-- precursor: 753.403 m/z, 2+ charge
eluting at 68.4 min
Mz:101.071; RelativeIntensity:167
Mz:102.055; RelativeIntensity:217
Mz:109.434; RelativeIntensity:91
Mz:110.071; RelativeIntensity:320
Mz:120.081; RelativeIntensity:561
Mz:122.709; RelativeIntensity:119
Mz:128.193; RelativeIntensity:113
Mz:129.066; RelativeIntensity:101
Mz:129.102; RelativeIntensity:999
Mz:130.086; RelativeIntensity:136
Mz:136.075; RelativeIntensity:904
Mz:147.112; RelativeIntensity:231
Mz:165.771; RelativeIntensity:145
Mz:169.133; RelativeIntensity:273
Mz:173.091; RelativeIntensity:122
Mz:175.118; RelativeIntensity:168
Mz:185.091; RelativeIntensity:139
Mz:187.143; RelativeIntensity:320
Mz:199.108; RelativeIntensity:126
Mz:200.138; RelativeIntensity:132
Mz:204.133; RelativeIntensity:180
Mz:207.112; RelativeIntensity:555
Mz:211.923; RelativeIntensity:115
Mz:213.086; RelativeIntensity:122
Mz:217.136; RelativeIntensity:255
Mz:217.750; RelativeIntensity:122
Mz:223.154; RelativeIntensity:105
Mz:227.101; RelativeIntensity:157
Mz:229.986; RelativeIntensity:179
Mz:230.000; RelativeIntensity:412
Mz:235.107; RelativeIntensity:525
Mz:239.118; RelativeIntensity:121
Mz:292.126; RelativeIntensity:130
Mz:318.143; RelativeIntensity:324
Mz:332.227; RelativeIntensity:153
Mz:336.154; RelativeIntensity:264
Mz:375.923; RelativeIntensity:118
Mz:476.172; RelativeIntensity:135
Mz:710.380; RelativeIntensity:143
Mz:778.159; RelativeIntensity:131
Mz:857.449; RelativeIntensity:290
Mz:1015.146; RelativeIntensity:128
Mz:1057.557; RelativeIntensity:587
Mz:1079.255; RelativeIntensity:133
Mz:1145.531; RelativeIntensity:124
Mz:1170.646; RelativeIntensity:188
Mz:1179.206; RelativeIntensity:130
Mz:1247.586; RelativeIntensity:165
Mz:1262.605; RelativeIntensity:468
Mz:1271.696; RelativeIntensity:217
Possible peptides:
  YATLSLFNTYKGK - 99%
Mods: none | Calculated mass: 1504.7926 Da | Bonds covered: 8 of 12 | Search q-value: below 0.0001 | Species: Homo sapiens | Observed mass: 1504.791 Da | Order taken from the database: Y1-A2, S5-L6, N8-Y10
Peak labels:
- 129.102: y(1)-H2O
- 136.075: Y immonium
- 1057.557: y(9)
- 120.081: F immonium
- 207.112: a(2)
- 235.107: b(2)
- 318.143: b(3)-H2O
- 857.449: y(7)
- 336.154: b(3)
- 147.112: y(1)
- 1271.696: y(11)
- 1170.646: y(10)
- 204.133: y(2)
- 332.227: y(3)
- 710.380: y(6)
- 130.086: y(1)-NH3
- 173.091: int. AT

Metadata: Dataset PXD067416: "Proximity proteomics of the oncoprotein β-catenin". The material is from Homo sapiens. Experimental condition: strain: HEK293T; material: cells, streptavidin pull-down of biotinylated proteins; treatment: biotin; dose: 500 µM biotin; time: 3 h biotin labelling; medium: DMEM with 10% fetal bovine serum. Proteins were cut into peptides with trypsin. Fragment spectra were generated by HCD and measured on LTQ Orbitrap Velos.